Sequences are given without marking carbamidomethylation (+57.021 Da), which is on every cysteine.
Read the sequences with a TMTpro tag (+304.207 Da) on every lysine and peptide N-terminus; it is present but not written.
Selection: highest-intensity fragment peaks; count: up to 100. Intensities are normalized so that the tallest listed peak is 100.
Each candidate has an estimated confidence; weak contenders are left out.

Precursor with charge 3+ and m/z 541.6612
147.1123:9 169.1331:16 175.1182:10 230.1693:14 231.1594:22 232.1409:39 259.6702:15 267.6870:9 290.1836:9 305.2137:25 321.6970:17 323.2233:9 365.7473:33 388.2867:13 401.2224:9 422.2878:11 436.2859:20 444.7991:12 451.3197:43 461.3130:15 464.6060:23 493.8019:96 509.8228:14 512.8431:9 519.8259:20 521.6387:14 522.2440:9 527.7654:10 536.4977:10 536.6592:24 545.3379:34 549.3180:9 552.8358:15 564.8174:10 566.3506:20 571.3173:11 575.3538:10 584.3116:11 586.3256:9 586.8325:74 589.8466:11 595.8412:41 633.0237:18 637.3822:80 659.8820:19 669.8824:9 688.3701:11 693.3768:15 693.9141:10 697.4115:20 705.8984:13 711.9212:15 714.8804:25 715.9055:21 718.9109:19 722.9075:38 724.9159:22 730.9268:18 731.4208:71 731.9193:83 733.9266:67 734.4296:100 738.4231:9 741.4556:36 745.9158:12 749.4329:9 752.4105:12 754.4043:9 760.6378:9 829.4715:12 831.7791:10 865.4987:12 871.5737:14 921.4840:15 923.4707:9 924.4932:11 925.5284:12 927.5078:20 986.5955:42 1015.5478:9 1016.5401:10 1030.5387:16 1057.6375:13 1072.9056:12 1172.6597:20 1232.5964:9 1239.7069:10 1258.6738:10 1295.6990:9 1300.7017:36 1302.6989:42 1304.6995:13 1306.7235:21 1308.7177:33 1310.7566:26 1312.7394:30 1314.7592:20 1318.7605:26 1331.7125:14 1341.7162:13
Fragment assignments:
m/z 231.1594: b_1++
m/z 305.2137: cleaved tag
m/z 321.6970: b_3-NH3++
m/z 436.2859: b_5++
m/z 451.3197: y_1
m/z 461.3130: b_1
m/z 493.8019: b_6++
m/z 545.3379: b_2-NH3
m/z 549.3180: y_2-NH3
m/z 566.3506: y_2
m/z 586.8325: b_8++
m/z 637.3822: y_3
m/z 741.4556: b_4-NH3
m/z 752.4105: y_4
m/z 865.4987: y_5
m/z 871.5737: b_5
m/z 986.5955: b_6
m/z 1057.6375: b_7
m/z 1172.6597: b_8
Suggested sequence: RTPVIDADK
Match confidence: 99%
Other contenders: nothing close
Formula: C59[13C]14H125N15[15N]4O21 | Calculated mass: 1621.9649 Da | Precursor mass error: -1.9 ppm | Intensity explained: 28% | Protein match: Cytoplasmic dynein 1 heavy chain 1 (DYNC1H1, Q14204) | Position in protein: 121-129 | Protein's organism: Homo sapiens

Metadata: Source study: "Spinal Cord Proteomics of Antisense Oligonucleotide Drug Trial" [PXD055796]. Organism of origin: Homo sapiens. Experimental condition: run type: fraction series; material: spinal cord tissue; extract: high-pH reversed-phase peptide fraction; fraction: 86. Enzymatic digestion was performed using trypsin. Instrument and fragmentation method: Orbitrap Astral, HCD.